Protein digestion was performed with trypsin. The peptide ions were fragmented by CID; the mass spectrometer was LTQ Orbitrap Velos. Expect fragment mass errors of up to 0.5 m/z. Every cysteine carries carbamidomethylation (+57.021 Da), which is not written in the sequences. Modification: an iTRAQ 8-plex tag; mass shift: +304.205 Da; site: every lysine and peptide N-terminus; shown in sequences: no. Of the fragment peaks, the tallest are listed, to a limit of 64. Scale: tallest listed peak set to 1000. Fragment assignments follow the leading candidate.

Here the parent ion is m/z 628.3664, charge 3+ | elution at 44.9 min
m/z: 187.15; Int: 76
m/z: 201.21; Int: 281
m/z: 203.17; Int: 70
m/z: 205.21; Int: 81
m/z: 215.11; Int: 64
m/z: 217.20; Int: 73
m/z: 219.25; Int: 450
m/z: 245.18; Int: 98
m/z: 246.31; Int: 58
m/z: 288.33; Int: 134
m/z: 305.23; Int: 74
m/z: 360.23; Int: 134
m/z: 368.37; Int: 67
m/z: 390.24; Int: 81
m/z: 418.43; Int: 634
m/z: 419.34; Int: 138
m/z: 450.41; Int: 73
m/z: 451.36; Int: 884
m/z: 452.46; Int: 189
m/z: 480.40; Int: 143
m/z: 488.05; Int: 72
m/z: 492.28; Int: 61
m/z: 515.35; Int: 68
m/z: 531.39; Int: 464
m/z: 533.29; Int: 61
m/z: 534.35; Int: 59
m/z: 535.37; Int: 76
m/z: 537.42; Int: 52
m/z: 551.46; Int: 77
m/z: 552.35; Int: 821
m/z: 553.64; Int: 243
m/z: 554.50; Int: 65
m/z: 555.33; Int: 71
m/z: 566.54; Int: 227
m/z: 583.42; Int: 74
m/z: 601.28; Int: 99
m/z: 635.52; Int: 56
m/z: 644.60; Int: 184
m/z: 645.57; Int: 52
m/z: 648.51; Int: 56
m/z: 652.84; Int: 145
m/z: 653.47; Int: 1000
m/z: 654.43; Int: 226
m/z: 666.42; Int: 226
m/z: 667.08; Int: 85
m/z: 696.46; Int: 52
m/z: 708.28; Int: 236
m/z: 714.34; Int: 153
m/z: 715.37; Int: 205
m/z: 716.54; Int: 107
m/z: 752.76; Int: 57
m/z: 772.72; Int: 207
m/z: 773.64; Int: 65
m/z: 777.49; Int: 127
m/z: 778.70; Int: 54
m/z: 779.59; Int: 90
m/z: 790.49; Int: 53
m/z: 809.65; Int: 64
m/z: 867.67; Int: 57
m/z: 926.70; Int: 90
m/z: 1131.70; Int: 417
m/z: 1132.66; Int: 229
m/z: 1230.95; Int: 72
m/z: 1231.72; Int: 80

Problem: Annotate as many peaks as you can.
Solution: {"y1 +K": 451.36, "y2 +T": 552.35, "y3 +T": 653.47, "y5 +DV": 867.67, "b1 +I": 418.43, "b2 +I": 531.39, "b3 +L": 644.60, "b4 +Q": 772.72, "b7 +DED": 1131.70, "b7^2": 566.54, "b9^2 +VT": 666.42, "y2-17": 535.37, "y3-18": 635.52, "a1": 390.24, "b1+i": 419.34, "y1+i": 452.46, "b3+i": 645.57, "y3+i": 654.43, "b4+i": 773.64, "b7+i": 1132.66}

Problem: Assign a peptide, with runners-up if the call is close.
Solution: {"IILQDEDVTTK": "99%"}

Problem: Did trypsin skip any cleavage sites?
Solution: Zero missed sites.

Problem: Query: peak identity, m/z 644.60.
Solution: m/z 644.60: b3, the first 3 residues (IIL), charge 1+.

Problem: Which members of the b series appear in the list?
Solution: b1, b2, b3, b4, b7 and b9.